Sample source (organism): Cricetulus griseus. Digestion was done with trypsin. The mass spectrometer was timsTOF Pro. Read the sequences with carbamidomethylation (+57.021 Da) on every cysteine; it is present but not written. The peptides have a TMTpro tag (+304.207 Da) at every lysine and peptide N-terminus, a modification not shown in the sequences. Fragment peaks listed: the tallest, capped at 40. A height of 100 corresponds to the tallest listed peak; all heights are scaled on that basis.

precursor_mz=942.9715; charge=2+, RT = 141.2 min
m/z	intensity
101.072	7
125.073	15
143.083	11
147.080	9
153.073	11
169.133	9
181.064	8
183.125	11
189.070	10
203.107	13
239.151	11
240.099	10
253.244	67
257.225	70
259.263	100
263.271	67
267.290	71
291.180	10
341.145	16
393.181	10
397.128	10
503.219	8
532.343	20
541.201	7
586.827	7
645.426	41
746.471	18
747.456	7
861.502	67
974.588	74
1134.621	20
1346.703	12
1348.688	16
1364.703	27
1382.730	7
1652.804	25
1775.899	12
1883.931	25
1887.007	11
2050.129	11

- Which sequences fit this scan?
  NLITDICTEQCTL 99%

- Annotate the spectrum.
  101.072 -> imm(Q); 393.181 -> y3+; 532.343 -> b2+; 645.426 -> b3+; 746.471 -> b4+; 861.502 -> b5+; 974.588 -> b6+; 1134.621 -> b7+; 1346.703 -> b9-H2O+; 1364.703 -> b9+; 1652.804 -> b11+

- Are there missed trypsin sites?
  No missed sites.

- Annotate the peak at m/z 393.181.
  m/z 393.181 is due to y3+, that is, the last 3 residues (CTL), charge 1+.

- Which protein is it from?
  Nck-associated protein 1 (Nckap1, A0A8C2MBB1), residues 618 to 630; the same sequence is also encoded elsewhere (other genes: 2).